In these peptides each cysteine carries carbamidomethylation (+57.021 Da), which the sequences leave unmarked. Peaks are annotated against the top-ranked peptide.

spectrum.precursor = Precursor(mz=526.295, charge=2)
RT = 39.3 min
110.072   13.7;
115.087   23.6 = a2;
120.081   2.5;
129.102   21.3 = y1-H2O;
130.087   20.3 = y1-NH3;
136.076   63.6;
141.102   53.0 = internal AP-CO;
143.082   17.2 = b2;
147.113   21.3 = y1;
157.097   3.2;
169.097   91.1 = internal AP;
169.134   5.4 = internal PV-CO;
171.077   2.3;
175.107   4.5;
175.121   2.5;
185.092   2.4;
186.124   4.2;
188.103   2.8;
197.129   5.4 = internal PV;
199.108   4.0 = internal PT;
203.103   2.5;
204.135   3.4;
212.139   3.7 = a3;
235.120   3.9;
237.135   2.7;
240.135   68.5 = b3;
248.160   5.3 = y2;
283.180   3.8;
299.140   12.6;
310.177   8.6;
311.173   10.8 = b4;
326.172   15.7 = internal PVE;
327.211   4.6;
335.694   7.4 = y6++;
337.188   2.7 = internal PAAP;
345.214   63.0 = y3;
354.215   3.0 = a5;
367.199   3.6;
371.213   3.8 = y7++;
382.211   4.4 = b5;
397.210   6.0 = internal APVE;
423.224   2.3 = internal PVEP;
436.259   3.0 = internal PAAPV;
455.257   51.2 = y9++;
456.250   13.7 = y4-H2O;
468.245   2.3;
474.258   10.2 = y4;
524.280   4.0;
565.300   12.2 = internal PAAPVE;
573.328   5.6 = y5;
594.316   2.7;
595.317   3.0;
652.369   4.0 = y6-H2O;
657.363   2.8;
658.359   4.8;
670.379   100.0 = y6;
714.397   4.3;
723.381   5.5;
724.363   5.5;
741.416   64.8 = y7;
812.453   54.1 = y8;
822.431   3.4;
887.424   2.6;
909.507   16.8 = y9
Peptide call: AAPAAPVEPTK, very strong, 99%
Mods: none
Molecular formula: C47H78N12O15
Monoisotopic mass: 1050.5710 Da
Intensity explained: 81%
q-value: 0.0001
Precursor neutral mass: 1050.575 Da

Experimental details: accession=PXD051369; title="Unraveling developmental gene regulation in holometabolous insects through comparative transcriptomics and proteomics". Species: Bombyx mori. Sample conditions: material: whole animal; time: egg, freshly laid (white); stage: egg. Enzymatic digestion was performed using trypsin. Fragment spectra were generated by HCD and measured on Orbitrap Exploris 480.